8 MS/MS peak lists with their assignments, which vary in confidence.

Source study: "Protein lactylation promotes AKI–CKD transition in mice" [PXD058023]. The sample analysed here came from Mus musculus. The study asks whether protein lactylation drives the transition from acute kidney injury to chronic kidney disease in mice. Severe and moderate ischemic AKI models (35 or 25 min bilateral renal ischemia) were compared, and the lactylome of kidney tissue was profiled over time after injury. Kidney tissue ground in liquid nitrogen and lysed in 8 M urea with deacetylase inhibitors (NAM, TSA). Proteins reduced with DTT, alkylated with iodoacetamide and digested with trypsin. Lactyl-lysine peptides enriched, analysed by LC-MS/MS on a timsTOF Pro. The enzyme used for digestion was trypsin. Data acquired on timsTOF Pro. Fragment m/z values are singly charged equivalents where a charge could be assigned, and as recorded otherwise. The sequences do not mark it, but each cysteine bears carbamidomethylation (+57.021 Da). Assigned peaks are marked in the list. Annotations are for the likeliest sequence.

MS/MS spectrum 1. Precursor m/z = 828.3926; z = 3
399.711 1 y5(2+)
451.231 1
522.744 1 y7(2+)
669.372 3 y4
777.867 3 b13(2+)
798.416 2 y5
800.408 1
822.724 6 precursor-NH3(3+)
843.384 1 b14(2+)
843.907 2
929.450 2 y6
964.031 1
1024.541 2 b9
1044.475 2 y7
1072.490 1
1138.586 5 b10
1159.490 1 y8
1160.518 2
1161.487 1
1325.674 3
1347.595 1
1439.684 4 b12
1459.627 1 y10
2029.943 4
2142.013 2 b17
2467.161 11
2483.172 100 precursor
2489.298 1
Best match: YPIEHGIITNWDDMEK(hib)IWH
Probability: 0.40
Lower-ranked matches: other - 0.60
Precursor neutral mass: 2482.156 Da

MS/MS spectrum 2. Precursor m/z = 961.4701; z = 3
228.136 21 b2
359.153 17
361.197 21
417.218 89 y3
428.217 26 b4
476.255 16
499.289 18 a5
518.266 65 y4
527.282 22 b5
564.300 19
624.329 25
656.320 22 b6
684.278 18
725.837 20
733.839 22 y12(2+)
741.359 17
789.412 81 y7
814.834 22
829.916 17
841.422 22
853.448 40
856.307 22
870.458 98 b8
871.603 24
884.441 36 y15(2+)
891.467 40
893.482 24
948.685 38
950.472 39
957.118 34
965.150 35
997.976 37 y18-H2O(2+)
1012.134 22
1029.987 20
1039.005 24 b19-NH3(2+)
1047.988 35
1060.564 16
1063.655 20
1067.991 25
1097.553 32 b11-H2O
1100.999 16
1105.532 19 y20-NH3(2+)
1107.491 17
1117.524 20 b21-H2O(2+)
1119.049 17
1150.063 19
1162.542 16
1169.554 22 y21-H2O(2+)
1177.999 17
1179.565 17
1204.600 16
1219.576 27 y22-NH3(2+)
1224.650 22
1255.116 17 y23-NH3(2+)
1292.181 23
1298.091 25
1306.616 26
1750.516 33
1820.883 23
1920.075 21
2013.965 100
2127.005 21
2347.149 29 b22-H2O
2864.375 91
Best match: NLEAVETLGSTSTICSDK(hib)TGTLTQNR
Probability: 0.40
Lower-ranked matches: other - 0.60
Precursor neutral mass: 2881.388 Da

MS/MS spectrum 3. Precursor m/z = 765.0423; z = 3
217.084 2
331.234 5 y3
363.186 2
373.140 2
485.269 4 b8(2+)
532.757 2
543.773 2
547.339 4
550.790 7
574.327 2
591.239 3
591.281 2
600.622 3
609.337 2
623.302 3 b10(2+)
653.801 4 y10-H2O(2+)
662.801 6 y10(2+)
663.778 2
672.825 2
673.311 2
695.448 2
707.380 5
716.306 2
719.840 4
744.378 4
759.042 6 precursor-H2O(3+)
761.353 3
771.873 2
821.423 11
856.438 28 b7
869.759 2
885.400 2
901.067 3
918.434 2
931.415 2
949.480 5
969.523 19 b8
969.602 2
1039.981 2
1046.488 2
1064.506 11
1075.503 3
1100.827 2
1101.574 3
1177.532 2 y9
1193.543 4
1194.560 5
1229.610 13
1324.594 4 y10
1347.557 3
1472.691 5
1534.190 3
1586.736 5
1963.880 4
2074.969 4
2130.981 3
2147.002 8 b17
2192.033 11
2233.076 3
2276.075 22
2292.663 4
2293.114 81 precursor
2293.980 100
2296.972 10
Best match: KLEEDQIIM(ox)EDQNCK(lac)LAK
Probability: 0.20
Lower-ranked matches: KLEEDQIIM(ox)EDQNCKLAK(lac) - 0.15; other - 0.65
Precursor neutral mass: 2292.105 Da

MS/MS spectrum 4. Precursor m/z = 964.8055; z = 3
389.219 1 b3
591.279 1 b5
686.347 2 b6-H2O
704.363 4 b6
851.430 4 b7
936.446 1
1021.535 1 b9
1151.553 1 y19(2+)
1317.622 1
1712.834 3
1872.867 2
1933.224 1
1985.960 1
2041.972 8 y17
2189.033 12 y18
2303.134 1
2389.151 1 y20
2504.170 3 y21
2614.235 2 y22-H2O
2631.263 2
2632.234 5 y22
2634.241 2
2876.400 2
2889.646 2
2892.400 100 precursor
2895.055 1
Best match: FIQDSIFGLCPHMTEDNK(hib)DLIQGK
Probability: 0.35
Lower-ranked matches: other - 0.65
Precursor neutral mass: 2891.395 Da

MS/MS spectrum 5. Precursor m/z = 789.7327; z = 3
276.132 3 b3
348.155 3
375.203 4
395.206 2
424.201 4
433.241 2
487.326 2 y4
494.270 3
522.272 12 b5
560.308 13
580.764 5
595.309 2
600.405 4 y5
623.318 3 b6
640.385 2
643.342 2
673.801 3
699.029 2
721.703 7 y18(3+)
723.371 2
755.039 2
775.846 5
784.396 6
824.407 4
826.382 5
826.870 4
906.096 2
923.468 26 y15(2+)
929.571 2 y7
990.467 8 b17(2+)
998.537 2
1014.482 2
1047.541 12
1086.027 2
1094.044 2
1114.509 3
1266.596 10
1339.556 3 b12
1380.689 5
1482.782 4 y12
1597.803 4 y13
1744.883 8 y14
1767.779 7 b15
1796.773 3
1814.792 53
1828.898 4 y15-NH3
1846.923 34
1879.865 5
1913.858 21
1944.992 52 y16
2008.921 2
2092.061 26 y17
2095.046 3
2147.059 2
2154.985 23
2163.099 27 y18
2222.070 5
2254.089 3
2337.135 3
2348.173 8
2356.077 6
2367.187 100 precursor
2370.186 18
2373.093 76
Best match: GFAFVTFDDHDSVDK(hib)IVIQK
Probability: 0.85
Lower-ranked matches: other - 0.15
Modified residues: hydroxyisobutyrylation on K15 | Monoisotopic mass: 2366.1794 Da | Bonds covered: 12 of 19 | Precursor neutral mass: 2366.176 Da

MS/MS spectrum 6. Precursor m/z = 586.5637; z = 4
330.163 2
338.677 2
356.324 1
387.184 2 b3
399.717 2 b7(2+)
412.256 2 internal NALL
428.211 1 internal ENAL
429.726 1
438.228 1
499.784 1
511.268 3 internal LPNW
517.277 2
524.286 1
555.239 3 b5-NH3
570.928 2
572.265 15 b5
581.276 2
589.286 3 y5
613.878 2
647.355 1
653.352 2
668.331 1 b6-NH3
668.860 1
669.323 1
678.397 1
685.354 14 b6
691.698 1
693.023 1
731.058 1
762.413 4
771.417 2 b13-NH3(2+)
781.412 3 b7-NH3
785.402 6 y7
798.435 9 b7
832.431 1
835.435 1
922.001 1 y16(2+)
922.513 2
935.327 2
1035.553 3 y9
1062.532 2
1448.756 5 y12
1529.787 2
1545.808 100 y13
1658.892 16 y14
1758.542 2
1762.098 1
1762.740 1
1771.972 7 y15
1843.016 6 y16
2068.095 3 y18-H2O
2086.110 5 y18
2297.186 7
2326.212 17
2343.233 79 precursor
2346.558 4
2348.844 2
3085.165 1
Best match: GK(lac)ENALLPNWLHLPVGYHGR
Probability: 0.85
Lower-ranked matches: other - 0.15
Modified residues: lactylation on K2 | Monoisotopic mass: 2342.2284 Da | Bonds covered: 10 of 19 | Precursor neutral mass: 2342.226 Da

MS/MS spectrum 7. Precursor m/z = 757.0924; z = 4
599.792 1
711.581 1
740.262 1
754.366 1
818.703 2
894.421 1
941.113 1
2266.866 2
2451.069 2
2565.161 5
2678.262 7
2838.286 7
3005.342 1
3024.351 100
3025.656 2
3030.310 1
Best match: not identified
Precursor neutral mass: 3024.340 Da

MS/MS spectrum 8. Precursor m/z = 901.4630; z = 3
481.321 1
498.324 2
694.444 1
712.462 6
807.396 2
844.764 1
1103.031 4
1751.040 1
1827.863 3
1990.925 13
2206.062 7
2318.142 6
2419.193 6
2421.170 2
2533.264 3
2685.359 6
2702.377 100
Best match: no peptide assigned
Precursor neutral mass: 2701.367 Da